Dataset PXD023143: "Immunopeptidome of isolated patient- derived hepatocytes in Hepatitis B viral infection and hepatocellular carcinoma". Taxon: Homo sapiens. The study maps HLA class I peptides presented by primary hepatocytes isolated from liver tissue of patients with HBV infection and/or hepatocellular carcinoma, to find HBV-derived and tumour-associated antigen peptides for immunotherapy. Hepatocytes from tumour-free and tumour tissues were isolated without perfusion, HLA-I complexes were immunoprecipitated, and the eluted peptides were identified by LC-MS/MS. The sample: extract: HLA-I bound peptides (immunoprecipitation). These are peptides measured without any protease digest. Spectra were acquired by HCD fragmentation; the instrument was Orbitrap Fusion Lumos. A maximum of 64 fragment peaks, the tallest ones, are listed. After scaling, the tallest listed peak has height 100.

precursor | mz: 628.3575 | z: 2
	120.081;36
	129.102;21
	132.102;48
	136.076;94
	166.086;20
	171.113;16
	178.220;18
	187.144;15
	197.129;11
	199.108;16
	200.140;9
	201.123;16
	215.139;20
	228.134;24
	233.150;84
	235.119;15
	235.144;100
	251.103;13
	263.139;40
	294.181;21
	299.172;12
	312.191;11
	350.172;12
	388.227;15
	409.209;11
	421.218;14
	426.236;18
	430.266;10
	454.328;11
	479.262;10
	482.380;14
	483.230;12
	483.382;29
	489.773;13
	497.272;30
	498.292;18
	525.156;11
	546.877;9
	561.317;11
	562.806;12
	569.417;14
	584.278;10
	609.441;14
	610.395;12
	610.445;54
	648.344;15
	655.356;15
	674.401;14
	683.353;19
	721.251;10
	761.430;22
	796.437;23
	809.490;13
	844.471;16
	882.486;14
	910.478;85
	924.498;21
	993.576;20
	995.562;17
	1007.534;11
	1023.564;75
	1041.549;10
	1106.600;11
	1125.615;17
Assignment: VYSPHVLNLTL (99%)
Modified residues: none; Calculated monoisotopic mass: 1254.6972 Da; Precursor mass error: +2.6 ppm; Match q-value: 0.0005
Ions assigned:
a2: 235.14
immonium Y: 136.08
b8: 910.48
y2: 233.15
b9: 1023.56
y1: 132.10
b2: 263.14
int(LN): 228.13
b7: 796.44
y9: 993.58
y2-H2O: 215.14
b6: 683.35
a6: 655.36
int(PH): 235.12
int(PHVLNL): 674.40
int(SPHV): 421.22
a8: 882.49
y7: 809.49
int(YS): 251.10
b10++: 562.81
b3: 350.17
int(PHVLN): 561.32
b10-H2O: 1106.60
b5: 584.28
int(LN-CO): 200.14